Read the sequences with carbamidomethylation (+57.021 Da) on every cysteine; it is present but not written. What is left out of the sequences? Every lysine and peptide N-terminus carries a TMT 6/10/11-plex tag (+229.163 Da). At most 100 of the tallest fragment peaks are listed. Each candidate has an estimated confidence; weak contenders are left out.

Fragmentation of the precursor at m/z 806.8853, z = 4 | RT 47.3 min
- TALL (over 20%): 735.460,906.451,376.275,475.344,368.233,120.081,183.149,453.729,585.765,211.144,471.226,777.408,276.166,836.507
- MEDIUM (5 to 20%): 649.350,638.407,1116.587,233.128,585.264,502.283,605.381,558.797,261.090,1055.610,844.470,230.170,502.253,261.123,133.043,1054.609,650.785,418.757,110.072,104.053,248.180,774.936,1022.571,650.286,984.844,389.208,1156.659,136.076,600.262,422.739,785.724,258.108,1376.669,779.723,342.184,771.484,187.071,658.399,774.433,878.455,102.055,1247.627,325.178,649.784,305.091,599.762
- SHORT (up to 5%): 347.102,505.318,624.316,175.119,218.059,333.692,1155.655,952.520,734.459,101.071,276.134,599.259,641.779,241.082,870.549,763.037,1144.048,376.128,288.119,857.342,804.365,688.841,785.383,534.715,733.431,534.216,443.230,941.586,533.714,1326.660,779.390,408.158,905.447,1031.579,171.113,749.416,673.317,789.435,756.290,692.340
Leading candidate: GSQFQEPLMEFSGACSGCGETPYVK
Confidence in the match: near certain, 99%
Modified residues: only the fixed ones | Chemical formula: C134[13C]8H216N32[15N]2O45S3 | Calculated monoisotopic mass: 3223.5030 Da | Precursor mass error: +2.8 ppm | Explained intensity: 64% | Cleavages seen: 14 of 24 | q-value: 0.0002
Marked peaks: y4 at 735.460 | b6 at 906.451 | y1 at 376.275 | y2 at 475.344 | y4(2+) at 368.233 | imm. F at 120.081 | internal PL-28 at 183.149 | internal PL at 211.144 | internal EPLM at 471.226 | b5 at 777.408 | y5 at 836.507 | b4 at 649.350 | y3 at 638.407 | b8 at 1116.587 | internal PY-28 at 233.128 | b3 at 502.283 | internal ME at 261.090 | whole tag at 230.170 | internal PY at 261.123 | imm. C(cam) at 133.043 | y5(2+) at 418.757 | imm. M at 104.053 | y7 at 1022.571 | imm. Y at 136.076 | internal QE at 258.108 | b10 at 1376.669 | internal PLM at 342.184 | internal GE at 187.071 | a6 at 878.455 | imm. E at 102.055 | b9 at 1247.627 | internal CSG at 305.091 | internal CGE at 347.102 | internal GC at 218.059 | imm. Q at 101.071 | internal QF at 276.134 | internal SGAC at 376.128 | internal GET at 288.119 | y10 at 1326.660 | internal MEF at 408.158 | a5 at 749.416

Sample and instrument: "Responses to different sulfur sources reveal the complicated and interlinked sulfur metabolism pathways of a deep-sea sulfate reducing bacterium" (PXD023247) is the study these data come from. Sample from Oceanidesulfovibrio marinus. Sample conditions: run type: fraction series; strain: CS1; material: cells. Protease used: trypsin. Run on Q Exactive Plus, fragmented with HCD.